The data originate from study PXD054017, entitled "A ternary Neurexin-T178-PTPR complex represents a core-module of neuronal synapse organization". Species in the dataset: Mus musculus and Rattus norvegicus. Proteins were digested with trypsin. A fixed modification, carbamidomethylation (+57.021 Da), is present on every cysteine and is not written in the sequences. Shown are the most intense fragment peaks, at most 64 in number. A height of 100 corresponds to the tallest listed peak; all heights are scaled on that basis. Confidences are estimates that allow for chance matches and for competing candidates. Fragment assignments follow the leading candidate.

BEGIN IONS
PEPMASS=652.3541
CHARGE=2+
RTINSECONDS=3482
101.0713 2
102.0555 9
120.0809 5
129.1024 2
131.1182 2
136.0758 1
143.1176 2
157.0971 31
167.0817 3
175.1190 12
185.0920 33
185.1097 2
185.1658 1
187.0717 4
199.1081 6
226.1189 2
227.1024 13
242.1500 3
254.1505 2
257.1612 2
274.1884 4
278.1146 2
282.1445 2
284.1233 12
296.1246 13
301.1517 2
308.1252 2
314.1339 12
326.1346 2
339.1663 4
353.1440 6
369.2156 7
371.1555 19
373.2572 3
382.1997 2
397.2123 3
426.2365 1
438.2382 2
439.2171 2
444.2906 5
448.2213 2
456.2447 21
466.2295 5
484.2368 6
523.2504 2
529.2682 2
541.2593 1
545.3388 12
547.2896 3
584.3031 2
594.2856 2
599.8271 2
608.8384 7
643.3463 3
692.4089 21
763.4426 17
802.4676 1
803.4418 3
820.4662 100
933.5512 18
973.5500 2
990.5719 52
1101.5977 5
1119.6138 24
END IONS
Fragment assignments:
ion	m/z
y1+ +R	175.1190
y2+ +V	274.1884
y3+ +V	373.2572
y4+ +A	444.2906
y5+ +T	545.3388
y6+ +F	692.4089
y7+ +A	763.4426
y8+ +G	820.4662
y9+ +L	933.5512
y10+ +G	990.5719
y11+ +Q[+0.9840]	1119.6138
y12++ +P	608.8384
b2+ +SP	185.0920
b3+ +Q[+0.9840]	314.1339
b4+ +G	371.1555
b5+ +L	484.2368
b6+ +G	541.2593
y2-NH3+	257.1612
y8-NH3+	803.4418
y10-NH3+	973.5500
y11-H2O+	1101.5977
y12-H2O++	599.8271
b2-H2O+	167.0817
b3-H2O+	296.1246
b4-H2O+	353.1440
b5-H2O+	466.2295
b6-H2O+	523.2504
b7-H2O+	594.2856
a2+	157.0971
a5+	456.2447
precursor-H2O++	643.3463
internal-Q[+0.9840]G	187.0717
internal-PQ[+0.9840]-CO	199.1081
internal-PQ[+0.9840]	227.1024
internal-LGA	242.1500
internal-PQ[+0.9840]G	284.1233
imm F	120.0809
Best candidate: SPQ[+0.9840]GLGAFTAVVR (confidence 99%)
Calculated mass: 1302.6932 Da
Matched intensity: 88%
Bond coverage: 12 of 12
Observed mass: 1302.694 Da